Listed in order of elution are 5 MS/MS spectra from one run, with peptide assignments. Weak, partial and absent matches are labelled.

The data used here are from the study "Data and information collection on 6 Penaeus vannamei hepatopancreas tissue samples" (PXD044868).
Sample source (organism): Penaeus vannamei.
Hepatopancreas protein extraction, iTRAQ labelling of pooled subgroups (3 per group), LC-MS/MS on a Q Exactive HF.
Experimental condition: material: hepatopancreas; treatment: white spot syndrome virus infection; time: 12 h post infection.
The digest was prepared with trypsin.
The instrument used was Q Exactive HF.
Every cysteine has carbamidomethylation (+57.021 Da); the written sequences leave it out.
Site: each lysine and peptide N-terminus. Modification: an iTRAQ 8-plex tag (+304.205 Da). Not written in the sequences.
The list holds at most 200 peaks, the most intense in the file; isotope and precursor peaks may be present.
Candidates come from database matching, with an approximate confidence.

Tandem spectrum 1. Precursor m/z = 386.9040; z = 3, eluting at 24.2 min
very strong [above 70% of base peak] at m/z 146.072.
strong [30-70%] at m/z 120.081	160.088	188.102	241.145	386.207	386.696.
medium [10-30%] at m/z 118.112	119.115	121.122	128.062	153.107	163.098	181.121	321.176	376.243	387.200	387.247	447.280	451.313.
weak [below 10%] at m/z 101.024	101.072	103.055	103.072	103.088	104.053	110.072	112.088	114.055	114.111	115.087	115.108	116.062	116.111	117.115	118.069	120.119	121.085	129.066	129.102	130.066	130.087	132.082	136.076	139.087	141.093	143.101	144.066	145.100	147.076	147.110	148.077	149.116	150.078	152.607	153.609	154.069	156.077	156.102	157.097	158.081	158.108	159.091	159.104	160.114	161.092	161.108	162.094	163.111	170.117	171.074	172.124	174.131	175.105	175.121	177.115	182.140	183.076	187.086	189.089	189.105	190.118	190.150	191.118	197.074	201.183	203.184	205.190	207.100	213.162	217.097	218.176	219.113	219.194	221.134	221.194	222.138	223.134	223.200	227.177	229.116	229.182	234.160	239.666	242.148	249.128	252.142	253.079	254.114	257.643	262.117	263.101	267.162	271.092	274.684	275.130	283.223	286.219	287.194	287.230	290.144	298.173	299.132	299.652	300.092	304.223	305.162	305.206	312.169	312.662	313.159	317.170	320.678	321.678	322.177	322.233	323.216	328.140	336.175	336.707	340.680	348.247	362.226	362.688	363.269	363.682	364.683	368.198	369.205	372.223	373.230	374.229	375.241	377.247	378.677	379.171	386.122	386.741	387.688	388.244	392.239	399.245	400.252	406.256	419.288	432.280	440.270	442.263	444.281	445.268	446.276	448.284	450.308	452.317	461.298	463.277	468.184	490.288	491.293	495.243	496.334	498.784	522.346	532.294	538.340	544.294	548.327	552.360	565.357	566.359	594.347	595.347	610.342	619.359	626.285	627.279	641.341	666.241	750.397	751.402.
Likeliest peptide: unidentified

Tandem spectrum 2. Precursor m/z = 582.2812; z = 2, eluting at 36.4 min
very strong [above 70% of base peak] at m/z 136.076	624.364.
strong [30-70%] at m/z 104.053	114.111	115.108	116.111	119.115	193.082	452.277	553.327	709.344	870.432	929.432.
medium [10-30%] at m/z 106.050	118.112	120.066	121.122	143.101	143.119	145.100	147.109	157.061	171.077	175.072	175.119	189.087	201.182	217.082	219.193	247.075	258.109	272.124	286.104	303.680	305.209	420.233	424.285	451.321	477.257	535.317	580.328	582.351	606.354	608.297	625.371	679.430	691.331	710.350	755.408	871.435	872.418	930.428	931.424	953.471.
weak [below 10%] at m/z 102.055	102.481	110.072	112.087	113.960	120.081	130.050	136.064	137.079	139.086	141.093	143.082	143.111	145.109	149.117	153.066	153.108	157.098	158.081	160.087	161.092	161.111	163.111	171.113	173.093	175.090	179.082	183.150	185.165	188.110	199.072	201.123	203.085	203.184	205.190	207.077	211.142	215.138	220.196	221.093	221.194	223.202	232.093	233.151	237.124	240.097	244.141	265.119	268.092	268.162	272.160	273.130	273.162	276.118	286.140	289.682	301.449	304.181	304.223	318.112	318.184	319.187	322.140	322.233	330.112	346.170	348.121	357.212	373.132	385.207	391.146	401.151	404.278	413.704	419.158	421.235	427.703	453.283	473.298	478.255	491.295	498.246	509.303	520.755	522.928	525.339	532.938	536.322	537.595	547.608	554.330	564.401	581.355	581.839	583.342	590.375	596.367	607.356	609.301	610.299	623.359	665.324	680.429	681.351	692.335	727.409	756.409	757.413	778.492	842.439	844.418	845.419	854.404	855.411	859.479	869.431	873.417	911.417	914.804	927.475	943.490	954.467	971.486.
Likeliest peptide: FTAMDTSS
Certainty: good, 90%
Precursor error: -0.4 ppm; Bond coverage: 7 of 7; Stretches of unproven order: none
Labelled peaks:
| m/z | ion |
|---|---|
| 104.05 | imm M |
| 106.05 | y1 |
| 114.11 | reporter ion |
| 115.11 | reporter ion |
| 116.11 | reporter ion |
| 118.11 | reporter ion |
| 119.12 | reporter ion |
| 121.12 | reporter ion |
| 175.07 | y2-H2O |
| 193.08 | y2 |
| 276.12 | y3-H2O |
| 318.11 | int. AMD |
| 330.11 | int. MDT-H2O |
| 348.12 | int. MDT |
| 391.15 | y4-H2O |
| 419.16 | int. TAMD |
| 424.29 | a1 |
| 452.28 | b1 |
| 453.28 | b1 isotope |
| 525.34 | a2 |
| 535.32 | b2-H2O |
| 536.32 | b2-H2O isotope |
| 553.33 | b2 |
| 554.33 | b2 isotope |
| 596.37 | a3 |
| 606.35 | b3-H2O |
| 607.36 | b3-H2O isotope |
| 624.36 | b3 |
| 625.37 | b3 isotope |
| 727.41 | a4 |
| 755.41 | b4 |
| 756.41 | b4 isotope |
| 757.41 | b4 2nd isotope |
| 842.44 | a5 |
| 870.43 | b5 |
| 871.44 | b5 isotope |
| 943.49 | a6 |
| 953.47 | b6-H2O |
| 954.47 | b6-H2O isotope |
| 971.49 | b6 |

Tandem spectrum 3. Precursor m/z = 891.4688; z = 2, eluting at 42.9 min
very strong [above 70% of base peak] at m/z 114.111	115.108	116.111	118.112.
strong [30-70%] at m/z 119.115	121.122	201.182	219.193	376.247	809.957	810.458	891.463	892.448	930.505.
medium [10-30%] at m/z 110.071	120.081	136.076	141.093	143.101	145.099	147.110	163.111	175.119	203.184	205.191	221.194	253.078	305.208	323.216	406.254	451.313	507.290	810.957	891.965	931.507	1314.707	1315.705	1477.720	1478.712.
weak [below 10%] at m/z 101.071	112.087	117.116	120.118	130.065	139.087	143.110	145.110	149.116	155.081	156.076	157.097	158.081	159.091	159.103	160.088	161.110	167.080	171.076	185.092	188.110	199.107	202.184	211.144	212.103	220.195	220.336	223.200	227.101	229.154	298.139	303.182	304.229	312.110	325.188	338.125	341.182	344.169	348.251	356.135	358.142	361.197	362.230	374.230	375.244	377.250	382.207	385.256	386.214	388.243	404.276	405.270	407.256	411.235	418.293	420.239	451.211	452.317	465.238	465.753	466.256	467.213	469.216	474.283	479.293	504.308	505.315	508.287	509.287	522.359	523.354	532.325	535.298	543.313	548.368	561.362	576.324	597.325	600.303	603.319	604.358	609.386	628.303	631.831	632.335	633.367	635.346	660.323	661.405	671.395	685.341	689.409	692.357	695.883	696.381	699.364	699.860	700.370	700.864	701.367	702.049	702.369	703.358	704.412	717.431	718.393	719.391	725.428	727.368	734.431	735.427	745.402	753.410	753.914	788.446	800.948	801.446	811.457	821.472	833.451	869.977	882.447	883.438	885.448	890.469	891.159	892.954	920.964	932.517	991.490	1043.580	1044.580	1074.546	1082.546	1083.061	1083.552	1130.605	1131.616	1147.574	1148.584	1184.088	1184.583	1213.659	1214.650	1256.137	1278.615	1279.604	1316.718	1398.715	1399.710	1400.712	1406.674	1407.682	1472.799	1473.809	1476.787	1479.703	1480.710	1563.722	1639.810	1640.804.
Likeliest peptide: AQMGVTGTEELWR
Certainty: fair, 65%
Labelled peaks:
| m/z | ion |
|---|---|
| 101.07 | imm Q |
| 112.09 | imm R-NH3 |
| 114.11 | reporter ion |
| 115.11 | reporter ion |
| 116.11 | reporter ion |
| 117.12 | reporter ion |
| 118.11 | reporter ion |
| 119.12 | reporter ion |
| 120.12 | reporter ion |
| 121.12 | reporter ion |
| 159.09 | imm W |
| 175.12 | y1 |
| 344.17 | y2-NH3 |
| 348.25 | a1 |
| 361.20 | y2 |
| 376.25 | b1 |
| 377.25 | b1 isotope |
| 474.28 | y3 |
| 504.31 | b2 |
| 505.32 | b2 isotope |
| 603.32 | y4 |
| 635.35 | b3 |
| 891.46 | p++ |
| 891.97 | p++ isotope |
| 991.49 | y8 |
| 1147.57 | y10 |
| 1148.58 | y10 isotope |
| 1278.62 | y11 |
| 1406.67 | y12 |
| 1407.68 | y12 isotope |

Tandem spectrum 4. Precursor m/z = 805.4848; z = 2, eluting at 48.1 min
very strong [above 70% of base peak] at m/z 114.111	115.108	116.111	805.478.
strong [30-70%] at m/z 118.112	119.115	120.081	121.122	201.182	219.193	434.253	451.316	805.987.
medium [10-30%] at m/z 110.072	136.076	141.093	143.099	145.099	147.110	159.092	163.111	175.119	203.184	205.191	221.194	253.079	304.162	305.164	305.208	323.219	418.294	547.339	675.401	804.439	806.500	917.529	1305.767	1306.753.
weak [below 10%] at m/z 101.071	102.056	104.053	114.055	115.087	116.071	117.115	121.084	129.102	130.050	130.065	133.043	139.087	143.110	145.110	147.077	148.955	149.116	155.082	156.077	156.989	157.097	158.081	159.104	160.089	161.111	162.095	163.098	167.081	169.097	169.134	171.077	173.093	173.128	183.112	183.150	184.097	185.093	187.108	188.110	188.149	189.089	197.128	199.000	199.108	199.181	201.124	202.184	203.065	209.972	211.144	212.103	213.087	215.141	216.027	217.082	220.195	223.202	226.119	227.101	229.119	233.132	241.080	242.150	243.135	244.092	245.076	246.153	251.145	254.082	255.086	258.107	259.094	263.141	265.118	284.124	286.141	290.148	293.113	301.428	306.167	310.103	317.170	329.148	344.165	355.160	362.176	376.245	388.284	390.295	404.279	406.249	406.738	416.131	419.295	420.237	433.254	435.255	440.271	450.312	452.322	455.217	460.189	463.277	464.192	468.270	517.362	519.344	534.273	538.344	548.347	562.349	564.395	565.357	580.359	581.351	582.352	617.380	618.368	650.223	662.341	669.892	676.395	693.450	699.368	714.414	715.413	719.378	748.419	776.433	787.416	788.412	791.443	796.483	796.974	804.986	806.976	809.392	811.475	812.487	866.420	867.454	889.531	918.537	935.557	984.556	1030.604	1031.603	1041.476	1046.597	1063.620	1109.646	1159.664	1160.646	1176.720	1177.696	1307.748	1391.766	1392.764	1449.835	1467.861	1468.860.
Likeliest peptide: ELQELLEK
Certainty: tentative, 55%
Labelled peaks:
| m/z | ion |
|---|---|
| 101.07 | imm Q |
| 102.06 | imm E |
| 114.11 | reporter ion |
| 115.11 | reporter ion |
| 116.11 | reporter ion |
| 117.12 | reporter ion |
| 118.11 | reporter ion |
| 119.12 | reporter ion |
| 121.12 | reporter ion |
| 434.25 | b1 |
| 435.26 | b1 isotope |
| 451.32 | y1 |
| 452.32 | y1 isotope |
| 519.34 | a2 |
| 547.34 | b2 |
| 548.35 | b2 isotope |
| 562.35 | y2-H2O |
| 580.36 | y2 |
| 675.40 | b3 |
| 693.45 | y3 |
| 787.42 | b4-NH3 |
| 796.48 | p-H2O++ |
| 796.97 | p-NH3++ |
| 805.48 | p++ |
| 805.99 | p++ isotope |
| 889.53 | a5 |
| 917.53 | b5 |
| 918.54 | b5 isotope |
| 935.56 | y5 |
| 1030.60 | b6 |
| 1031.60 | b6 isotope |
| 1046.60 | y6-NH3 |
| 1063.62 | y6 |
| 1159.66 | b7 |
| 1176.72 | y7 |

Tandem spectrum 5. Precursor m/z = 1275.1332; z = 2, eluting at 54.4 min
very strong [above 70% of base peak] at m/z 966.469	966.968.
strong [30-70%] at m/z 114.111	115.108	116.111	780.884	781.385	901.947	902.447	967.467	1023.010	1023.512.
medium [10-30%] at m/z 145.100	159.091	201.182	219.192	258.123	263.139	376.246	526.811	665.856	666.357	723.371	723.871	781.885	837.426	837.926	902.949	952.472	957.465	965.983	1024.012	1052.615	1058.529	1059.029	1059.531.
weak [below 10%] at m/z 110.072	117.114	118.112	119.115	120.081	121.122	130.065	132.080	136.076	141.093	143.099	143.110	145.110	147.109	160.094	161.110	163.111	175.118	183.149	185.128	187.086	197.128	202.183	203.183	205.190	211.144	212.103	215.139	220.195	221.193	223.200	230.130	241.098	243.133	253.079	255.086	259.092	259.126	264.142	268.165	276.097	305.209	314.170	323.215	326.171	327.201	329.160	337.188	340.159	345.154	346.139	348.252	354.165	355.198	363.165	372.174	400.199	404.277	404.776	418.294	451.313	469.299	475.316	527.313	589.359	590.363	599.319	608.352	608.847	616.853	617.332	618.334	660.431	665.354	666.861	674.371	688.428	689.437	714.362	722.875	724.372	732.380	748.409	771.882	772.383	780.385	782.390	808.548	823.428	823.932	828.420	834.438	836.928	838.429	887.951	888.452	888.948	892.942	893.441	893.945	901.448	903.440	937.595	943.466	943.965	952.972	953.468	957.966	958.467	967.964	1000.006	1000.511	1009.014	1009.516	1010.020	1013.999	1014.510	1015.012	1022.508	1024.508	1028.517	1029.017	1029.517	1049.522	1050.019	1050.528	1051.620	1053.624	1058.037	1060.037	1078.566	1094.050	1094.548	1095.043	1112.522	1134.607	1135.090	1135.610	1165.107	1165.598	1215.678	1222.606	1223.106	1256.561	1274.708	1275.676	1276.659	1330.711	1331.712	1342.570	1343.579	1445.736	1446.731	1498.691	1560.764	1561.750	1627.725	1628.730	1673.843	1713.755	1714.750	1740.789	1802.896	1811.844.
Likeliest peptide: AKEDYDDDLEELAAWAS
Certainty: firm, 99%
Precursor error: +3.4 ppm; Bond coverage: 15 of 16; Species: Penaeus vannamei; Stretches of unproven order: W15-A16
Labelled peaks:
| m/z | ion |
|---|---|
| 114.11 | reporter ion |
| 115.11 | reporter ion |
| 116.11 | reporter ion |
| 117.11 | reporter ion |
| 118.11 | reporter ion |
| 119.12 | reporter ion |
| 121.12 | reporter ion |
| 136.08 | imm Y |
| 159.09 | imm W |
| 160.09 | imm W isotope |
| 185.13 | int. LA |
| 215.14 | int. LE-CO |
| 230.13 | int. AW-CO |
| 243.13 | int. LE |
| 258.12 | int. AW |
| 259.09 | int. EE |
| 259.13 | int. AW isotope |
| 314.17 | int. ELA |
| 329.16 | int. AAW |
| 345.15 | y3-H2O |
| 348.25 | a1 |
| 354.17 | int. LEE-H2O |
| 363.17 | y3 |
| 372.17 | int. LEE |
| 376.25 | b1 |
| 400.20 | int. AAWA |
| 771.88 | b8-H2O++ |
| 772.38 | b8-H2O++ isotope |
| 780.88 | b8++ |
| 781.39 | b8++ isotope |
| 781.89 | b8++ 2nd isotope |
| 782.39 | b8++ 3rd isotope |
| 808.55 | b2 |
| 828.42 | b9-H2O++ |
| 837.43 | b9++ |
| 837.93 | b9++ isotope |
| 838.43 | b9++ 2nd isotope |
| 892.94 | b10-H2O++ |
| 893.44 | b10-H2O++ isotope |
| 893.95 | b10-H2O++ 2nd isotope |
| 901.95 | b10++ |
| 902.45 | b10++ isotope |
| 902.95 | b10++ 2nd isotope |
| 937.60 | b3 |
| 957.47 | b11-H2O++ |
| 957.97 | b11-H2O++ isotope |
| 958.47 | b11-H2O++ 2nd isotope |
| 966.47 | b11++ |
| 966.97 | b11++ isotope |
| 967.47 | b11++ 2nd isotope |
| 967.96 | b11++ 3rd isotope |
| 1014.00 | b12-H2O++ |
| 1023.01 | b12++ |
| 1023.51 | b12++ isotope |
| 1024.01 | b12++ 2nd isotope |
| 1024.51 | b12++ 3rd isotope |
| 1049.52 | b13-H2O++ |
| 1050.02 | b13-H2O++ isotope |
| 1050.53 | b13-H2O++ 2nd isotope |
| 1052.62 | b4 |
| 1053.62 | b4 isotope |
| 1058.53 | b13++ |
| 1059.03 | b13++ isotope |
| 1059.53 | b13++ 2nd isotope |
| 1060.04 | b13++ 3rd isotope |
| 1094.05 | b14++ |
| 1094.55 | b14++ isotope |
| 1095.04 | b14++ 2nd isotope |
| 1215.68 | b5 |
| 1222.61 | b16++ |
| 1223.11 | b16++ isotope |
| 1330.71 | b6 |
| 1331.71 | b6 isotope |
| 1445.74 | b7 |
| 1446.73 | b7 isotope |
| 1560.76 | b8 |
| 1673.84 | b9 |
| 1802.90 | b10 |